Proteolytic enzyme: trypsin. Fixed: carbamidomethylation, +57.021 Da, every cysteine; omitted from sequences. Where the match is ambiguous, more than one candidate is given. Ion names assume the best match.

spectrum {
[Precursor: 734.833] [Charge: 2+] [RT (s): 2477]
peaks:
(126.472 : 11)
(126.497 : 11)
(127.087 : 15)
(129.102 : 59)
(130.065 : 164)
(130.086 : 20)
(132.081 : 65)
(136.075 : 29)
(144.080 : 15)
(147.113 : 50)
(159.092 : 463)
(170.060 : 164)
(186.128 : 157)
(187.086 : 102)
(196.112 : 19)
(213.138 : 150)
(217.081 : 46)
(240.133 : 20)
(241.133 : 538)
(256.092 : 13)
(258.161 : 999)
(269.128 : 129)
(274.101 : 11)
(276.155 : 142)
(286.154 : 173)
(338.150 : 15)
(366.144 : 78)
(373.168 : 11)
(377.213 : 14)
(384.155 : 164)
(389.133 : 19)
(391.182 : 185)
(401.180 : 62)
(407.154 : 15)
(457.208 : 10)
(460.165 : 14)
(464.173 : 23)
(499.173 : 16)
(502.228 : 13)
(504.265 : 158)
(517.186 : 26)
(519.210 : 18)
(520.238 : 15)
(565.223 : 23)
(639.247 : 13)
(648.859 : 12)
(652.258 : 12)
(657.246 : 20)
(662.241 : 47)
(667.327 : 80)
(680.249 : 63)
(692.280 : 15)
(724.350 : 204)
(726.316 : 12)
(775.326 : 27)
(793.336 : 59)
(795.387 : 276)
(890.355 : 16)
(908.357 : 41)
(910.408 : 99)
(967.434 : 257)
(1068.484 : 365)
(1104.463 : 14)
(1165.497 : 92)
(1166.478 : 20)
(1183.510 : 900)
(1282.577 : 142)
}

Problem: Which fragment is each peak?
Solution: a2 (258.161), y11 (1183.510), imm W (159.092), y10 (1068.484), y7 (795.387), y9 (967.434), y6 (724.350), y3 (391.182), b2 (286.154), y4 (504.265), y12 (1282.577), y2 (276.155), y8 (910.408), y11-H2O (1165.497), y5 (667.327), b3 (401.180), y1-H2O (129.102), y1 (147.113), int DT (217.081), imm Y (136.075), y11-NH3 (1166.478), y1-NH3 (130.086), int DTGD (389.133), int DAGY (407.154), b4 (502.228), int DTG-H2O (256.092), parent-NH3(2+) (726.316), y3-H2O (373.168), int DTG (274.101)

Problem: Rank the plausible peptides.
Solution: WVDTGDAGYIDEK
How sure: confident, 99%

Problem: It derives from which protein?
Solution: Uncharacterized protein (SMACR_06580, A0A8S8ZPQ5), residues 515 to 527.

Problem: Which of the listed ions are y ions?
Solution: y1, y2, y3, y4, y5, y6, y7, y8, y9, y10, y11 and y12.

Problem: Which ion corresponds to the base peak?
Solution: For m/z 258.161, the assignment is a2: the first 2 residues (WV), charge 1+, minus CO.